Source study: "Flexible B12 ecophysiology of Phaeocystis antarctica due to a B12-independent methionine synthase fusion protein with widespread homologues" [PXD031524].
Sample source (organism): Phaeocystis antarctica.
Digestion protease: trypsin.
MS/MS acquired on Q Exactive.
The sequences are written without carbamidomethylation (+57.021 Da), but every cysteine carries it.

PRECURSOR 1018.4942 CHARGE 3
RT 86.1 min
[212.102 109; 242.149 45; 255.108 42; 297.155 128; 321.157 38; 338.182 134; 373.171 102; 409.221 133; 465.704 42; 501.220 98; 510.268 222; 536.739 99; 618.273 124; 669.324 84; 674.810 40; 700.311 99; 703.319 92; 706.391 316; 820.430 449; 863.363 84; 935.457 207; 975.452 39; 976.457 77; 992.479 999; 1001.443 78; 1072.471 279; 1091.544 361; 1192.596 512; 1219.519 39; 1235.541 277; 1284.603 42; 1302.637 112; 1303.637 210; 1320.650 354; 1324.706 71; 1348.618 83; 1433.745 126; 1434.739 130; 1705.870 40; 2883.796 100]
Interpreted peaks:
| m/z | ion |
|---|---|
| 338.182 | y2+ +YR |
| 409.221 | y3+ +A |
| 510.268 | y4+ +T |
| 706.391 | y6+ +PV |
| 820.430 | y7+ +N |
| 935.457 | y8+ +D |
| 992.479 | y9+ +G |
| 1091.544 | y10+ +V |
| 1192.596 | y11+ +T |
| 1320.650 | y12+ +Q |
| 1433.745 | y13+ +I |
| 1705.870 | y17+ |
| 373.171 | b4+ |
| 669.324 | b7+ +PAQ |
| 1001.443 | b10+ +NM(+15.99)A |
| 1072.471 | b11+ +A |
| 1235.541 | b12+ +Y |
| 1348.618 | b13+ +L |
| 321.157 | y2-NH3+ |
| 975.452 | y9-NH3+ |
| 1302.637 | y12-H2O+ |
| 1303.637 | y12-NH3+ |
| 212.102 | internal NP |
| 242.149 | internal IQ |
| 297.155 | internal PAQ |
| 1434.739 | y13+ 13C |
Best hit: N(+0.98)GISPAQNM(+15.99)AAYLGGSAIQTVGDNPVTAYR, strong, 85%
Modifications: deamidation on N1 and oxidation on M9 | Monoisotopic mass: 3052.4560 Da | Mass error: +1.6 ppm | Share of listed intensity explained: 84% | Backbone bonds with an ion: 17 of 29 | Species: Phaeocystis antarctica